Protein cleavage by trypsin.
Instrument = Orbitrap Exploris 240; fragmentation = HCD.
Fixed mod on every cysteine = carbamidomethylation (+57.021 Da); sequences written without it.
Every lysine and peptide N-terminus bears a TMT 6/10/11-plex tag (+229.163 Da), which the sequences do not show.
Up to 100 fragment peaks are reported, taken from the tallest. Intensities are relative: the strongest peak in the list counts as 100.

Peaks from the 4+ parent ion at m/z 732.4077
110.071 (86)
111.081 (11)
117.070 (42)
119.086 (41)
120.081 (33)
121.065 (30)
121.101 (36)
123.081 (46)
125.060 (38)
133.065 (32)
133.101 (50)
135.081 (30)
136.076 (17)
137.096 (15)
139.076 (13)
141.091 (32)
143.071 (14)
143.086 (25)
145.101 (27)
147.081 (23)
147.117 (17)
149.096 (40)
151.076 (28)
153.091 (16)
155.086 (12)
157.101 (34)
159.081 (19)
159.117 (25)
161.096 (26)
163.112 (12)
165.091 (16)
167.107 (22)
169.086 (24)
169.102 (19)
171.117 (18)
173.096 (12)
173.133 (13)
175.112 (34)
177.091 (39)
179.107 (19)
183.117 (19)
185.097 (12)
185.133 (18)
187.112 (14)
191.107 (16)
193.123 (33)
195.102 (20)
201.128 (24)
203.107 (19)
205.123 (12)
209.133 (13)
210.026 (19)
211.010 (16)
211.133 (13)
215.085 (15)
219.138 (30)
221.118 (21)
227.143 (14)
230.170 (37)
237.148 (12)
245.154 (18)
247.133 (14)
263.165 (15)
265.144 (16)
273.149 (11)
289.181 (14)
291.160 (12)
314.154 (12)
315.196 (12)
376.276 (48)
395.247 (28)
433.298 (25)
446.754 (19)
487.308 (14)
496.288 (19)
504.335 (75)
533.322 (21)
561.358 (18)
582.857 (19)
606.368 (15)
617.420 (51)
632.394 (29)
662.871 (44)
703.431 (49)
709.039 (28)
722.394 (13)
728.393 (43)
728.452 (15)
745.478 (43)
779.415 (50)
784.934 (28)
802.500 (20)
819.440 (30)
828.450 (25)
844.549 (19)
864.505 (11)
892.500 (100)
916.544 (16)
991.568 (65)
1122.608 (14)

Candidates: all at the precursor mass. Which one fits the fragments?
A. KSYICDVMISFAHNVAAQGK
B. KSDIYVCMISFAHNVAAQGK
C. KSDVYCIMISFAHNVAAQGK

B - KSDIYVCMISFAHNVAAQGK. Totals of matched b and y ions: 12 for A, 15 for B and 13 for C.

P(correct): 99%
Labelled peaks: 376.276: y1 | 433.298: y2 | 561.358: y3 | 632.394: y4 | 703.431: y5 | 802.500: y6 | 916.544: y7 | 395.247: b3++ | 533.322: b5++ | 582.857: b6++ | 662.871: b7++ | 728.393: b8++ | 784.934: b9++ | 828.450: b10++ | 709.039: b14+++ | 819.440: b10-H2O++ | 110.071: imm. H | 120.081: imm. F | 136.076: imm. Y | 230.170: tag ion